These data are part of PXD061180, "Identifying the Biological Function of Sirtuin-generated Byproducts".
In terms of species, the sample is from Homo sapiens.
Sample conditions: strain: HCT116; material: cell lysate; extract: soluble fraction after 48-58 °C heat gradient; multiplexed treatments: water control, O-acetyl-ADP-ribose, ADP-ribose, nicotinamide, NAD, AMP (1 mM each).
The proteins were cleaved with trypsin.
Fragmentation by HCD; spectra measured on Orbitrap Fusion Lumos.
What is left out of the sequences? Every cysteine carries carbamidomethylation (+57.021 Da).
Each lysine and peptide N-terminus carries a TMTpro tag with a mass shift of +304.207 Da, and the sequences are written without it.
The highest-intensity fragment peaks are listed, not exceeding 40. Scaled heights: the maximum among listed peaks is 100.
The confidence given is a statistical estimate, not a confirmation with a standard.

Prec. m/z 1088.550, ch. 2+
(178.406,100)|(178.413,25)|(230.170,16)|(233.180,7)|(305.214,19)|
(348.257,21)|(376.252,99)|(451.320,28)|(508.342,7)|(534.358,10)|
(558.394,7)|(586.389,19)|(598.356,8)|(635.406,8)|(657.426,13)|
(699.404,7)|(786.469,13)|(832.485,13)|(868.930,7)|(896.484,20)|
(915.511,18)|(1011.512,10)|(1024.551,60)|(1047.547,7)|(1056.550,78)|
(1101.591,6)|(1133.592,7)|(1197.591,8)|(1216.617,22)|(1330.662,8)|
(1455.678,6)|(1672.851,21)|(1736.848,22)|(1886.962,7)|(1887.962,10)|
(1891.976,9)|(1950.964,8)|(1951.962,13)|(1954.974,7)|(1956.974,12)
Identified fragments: 305.214: whole tag | 348.257: a1 | 376.252: b1 | 451.320: y1 | 534.358: y2-CH4SO | 558.394: a3 | 586.389: b3 | 598.356: y2 | 635.406: y3-CH4SO | 657.426: b4 | 699.404: y3 | 786.469: b5 | 896.484: y5-CH4SO | 915.511: b6 | 1011.512: y6-CH4SO | 1056.550: precursor-CH4SO 2+ | 1101.591: b7 | 1197.591: y7-CH4SO | 1216.617: b8 | 1330.662: b9 | 1455.678: y9-CH4SO | 1736.848: y12-CH4SO
Sequence: APLAEEWDNM[Oxidation]TM[Oxidation]K
Match confidence: high, 99%
Alternatives: n/a
Elemental formula: C82[13C]14H152N18[15N]4O30S2; Bonds covered: 11 of 12; Protein match: Amine oxidase [flavin-containing] B (MAOB, P27338); Species: Homo sapiens; Neutral mass: 2175.085 Da; Residues whose order the peaks leave open: P2-L3